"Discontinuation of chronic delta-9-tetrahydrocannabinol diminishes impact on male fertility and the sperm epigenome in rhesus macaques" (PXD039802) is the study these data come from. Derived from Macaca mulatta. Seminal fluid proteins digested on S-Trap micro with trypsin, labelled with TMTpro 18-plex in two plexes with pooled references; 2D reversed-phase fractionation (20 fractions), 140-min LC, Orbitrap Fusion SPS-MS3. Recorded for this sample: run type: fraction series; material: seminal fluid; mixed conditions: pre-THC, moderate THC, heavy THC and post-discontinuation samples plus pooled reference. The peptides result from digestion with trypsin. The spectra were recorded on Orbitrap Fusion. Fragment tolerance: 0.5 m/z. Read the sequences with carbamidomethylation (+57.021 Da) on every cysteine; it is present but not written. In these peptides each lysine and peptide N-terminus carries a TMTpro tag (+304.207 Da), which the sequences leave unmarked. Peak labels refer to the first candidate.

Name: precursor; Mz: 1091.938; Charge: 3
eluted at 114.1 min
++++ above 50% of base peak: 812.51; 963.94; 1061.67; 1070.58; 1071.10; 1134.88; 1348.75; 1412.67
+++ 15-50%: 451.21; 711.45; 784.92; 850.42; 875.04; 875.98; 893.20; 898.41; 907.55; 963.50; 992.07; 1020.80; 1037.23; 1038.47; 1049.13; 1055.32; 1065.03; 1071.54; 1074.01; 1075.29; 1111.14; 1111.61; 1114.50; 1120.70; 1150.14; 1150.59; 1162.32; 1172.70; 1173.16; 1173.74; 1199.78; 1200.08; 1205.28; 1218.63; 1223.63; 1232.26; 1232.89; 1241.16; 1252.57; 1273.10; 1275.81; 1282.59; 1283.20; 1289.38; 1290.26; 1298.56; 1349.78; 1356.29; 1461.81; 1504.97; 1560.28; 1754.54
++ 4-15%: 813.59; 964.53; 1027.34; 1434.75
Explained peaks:
y1: 451.21
y3: 711.45
b8^2: 784.92
y4: 812.51
y4+i: 813.59
b9^2: 850.42
b11^2: 963.94
b12^2: 992.07
b13^2: 1020.80
b14^2: 1049.13
b15^2: 1114.50
b16^2: 1150.14
y17^2: 1241.16
b18-H2O^2: 1273.10
b18^2: 1282.59
y18-H2O^2: 1289.38
y18^2: 1298.56
y10: 1348.75
y10+i: 1349.78
b20^2: 1412.67
y11: 1461.81
Sequences that fit:
1) NM[Oxidation]LDKVNEMIIGGGMAYTFLK, 90%
2) NMLDKVNEM[Oxidation]IIGGGMAYTFLK, 5%
PTMs: oxidation on M2 | Monoisotopic mass: 3272.7793 Da | Explained intensity: 33% | Cleavages seen: 14 of 20 | Residues the ladder does not order: N1-L3, K5-E8, F19-L20